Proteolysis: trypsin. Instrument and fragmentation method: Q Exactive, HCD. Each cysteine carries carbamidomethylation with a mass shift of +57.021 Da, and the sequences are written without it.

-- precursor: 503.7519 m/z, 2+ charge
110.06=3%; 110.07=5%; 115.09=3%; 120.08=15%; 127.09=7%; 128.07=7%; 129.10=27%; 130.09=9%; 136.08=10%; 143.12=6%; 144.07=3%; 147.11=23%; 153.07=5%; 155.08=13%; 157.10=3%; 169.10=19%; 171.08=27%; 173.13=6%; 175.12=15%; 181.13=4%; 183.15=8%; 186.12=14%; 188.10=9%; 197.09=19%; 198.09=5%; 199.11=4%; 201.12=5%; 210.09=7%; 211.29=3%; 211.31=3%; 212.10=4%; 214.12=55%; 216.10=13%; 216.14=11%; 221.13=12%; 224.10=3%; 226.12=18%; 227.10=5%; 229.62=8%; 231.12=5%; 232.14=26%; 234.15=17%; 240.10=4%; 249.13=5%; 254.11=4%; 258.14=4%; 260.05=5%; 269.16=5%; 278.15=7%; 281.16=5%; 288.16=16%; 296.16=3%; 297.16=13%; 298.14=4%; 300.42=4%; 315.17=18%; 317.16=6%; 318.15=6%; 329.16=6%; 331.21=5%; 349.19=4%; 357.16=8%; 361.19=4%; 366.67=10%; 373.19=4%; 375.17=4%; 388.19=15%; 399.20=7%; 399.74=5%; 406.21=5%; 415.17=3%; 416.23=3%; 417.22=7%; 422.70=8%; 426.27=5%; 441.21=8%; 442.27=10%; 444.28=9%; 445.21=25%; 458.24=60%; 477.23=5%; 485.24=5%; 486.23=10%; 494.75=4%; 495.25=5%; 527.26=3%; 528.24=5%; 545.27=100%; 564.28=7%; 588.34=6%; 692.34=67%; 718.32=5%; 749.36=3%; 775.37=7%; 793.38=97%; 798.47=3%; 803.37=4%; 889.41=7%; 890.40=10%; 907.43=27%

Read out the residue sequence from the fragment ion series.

Precursor neutral mass is 1005.489 Da (m/z 503.7519, charge state 2+).

y series, read from the C-terminus, starting from water plus a proton (19.018):
y1 175.12: +156.10 = R
y2 232.14: +57.02 = G
y3 361.19: +129.05 = E
y4 458.24: +97.05 = P
y5 545.27: +87.03 = S
y6 692.34: +147.07 = F
y7 793.38: +101.04 = T
y8 907.43: +114.05 = N
From: last y ion; to: whole peptide (MH+); difference: 99.07 = V

b ladder (N-terminus first), start = proton (1.007):
b2 214.12: +213.11 = perhaps G + R, or N + V (order unknown)
b3 315.17: +101.05 = T

VNTFSPEGR matches; calculated mass 1005.488 Da.

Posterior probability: 99%
Peak annotations: y5 = 545.27; y7 = 793.38; y6 = 692.34; y4 = 458.24; b2 = 214.12; y8 = 907.43; y2 = 232.14; b4-NH3 = 445.21; b2-NH3 = 197.09; b3 = 315.17; y7-H2O^2 = 388.19; F immonium = 120.08; y1 = 175.12; a2 = 186.12; b3-H2O = 297.16; int. NT = 216.10; int. TF-CO = 221.13; y8-NH3 = 890.40; int. NT-CO = 188.10; y4^2 = 229.62; y4-NH3 = 441.21; y8-H2O = 889.41; int. TF = 249.13; int. PE = 227.10; precursor-H2O^2 iso1 = 495.25; int. TF-H2O = 231.12; y5-NH3 = 528.24; int. NT-H2O = 198.09; precursor-H2O^2 = 494.75; b3-NH3 = 298.14; y3 = 361.19; int. PE-CO = 199.11